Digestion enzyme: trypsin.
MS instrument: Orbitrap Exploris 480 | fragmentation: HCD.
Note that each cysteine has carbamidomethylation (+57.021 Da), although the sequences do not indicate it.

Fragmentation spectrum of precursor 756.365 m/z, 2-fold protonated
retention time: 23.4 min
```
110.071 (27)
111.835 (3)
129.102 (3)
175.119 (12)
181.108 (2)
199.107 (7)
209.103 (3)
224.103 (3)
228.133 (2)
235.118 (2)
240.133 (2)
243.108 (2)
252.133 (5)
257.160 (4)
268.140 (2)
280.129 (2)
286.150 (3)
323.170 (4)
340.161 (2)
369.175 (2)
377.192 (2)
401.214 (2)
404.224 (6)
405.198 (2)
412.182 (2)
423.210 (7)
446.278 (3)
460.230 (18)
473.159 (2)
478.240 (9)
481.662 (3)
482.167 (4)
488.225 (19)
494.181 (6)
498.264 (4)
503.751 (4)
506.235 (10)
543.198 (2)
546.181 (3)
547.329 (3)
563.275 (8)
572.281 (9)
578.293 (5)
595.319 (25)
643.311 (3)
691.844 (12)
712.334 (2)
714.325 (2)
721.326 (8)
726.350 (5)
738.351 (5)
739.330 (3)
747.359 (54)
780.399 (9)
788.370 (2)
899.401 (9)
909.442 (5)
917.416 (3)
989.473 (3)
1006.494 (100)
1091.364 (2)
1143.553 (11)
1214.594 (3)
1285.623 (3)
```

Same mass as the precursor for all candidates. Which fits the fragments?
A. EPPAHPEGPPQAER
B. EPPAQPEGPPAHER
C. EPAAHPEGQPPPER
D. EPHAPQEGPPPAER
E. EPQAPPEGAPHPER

Answer: C
How many b and y ions does each candidate match? 4 for A, 5 for B, 17 for C, 4 for D and 6 for E.

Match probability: 99%
Fragment assignments:
110.071: H immonium
175.119: y1
181.108: internal-AH-CO
199.107: a2
209.103: internal-AH
235.118: internal-HP
240.133: internal-PAA
280.129: b3-H2O
286.150: y2-H2O
323.170: internal-QPP
369.175: b4
377.192: internal-PAAH
401.214: y3
412.182: internal-PEGQ
478.240: a5
488.225: b5-H2O
498.264: y4
503.751: y9++
506.235: b5
563.275: y10-H2O++
572.281: y10++
578.293: y5-NH3
595.319: y5
643.311: y12++
691.844: y13++
714.325: b7-H2O
747.359: p-H2O++
780.399: y7
899.401: b9-H2O
909.442: y8
917.416: b9
989.473: y9-NH3
1006.494: y9
1143.553: y10
1214.594: y11
1285.623: y12